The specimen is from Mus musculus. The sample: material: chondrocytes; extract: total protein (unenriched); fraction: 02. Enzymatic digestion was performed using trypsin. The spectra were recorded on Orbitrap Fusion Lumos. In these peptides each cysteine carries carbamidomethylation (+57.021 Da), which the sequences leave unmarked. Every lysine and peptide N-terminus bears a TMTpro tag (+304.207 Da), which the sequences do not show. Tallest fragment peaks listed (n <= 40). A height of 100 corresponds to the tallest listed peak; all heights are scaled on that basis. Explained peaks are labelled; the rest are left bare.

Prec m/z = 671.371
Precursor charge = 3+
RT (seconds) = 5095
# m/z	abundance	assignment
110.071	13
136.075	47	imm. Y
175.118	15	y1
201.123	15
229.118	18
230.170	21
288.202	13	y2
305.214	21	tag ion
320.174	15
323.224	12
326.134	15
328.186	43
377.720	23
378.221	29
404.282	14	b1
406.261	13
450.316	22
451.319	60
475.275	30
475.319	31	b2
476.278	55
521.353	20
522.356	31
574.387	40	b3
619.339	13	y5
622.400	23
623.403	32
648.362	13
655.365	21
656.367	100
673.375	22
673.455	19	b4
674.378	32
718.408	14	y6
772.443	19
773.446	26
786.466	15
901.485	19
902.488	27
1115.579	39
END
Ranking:
1) VAVVTYNNEVTTEIR | very strong, 99%
PTMs: only the fixed ones
Elemental formula: C82[13C]7H147N21[15N]2O29
Theoretical neutral mass: 2011.0911 Da
Backbone bonds with an ion: 8 of 14
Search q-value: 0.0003
Measured neutral mass: 2011.091 Da
Residues whose order the peaks leave open: T5-E9, T11-E13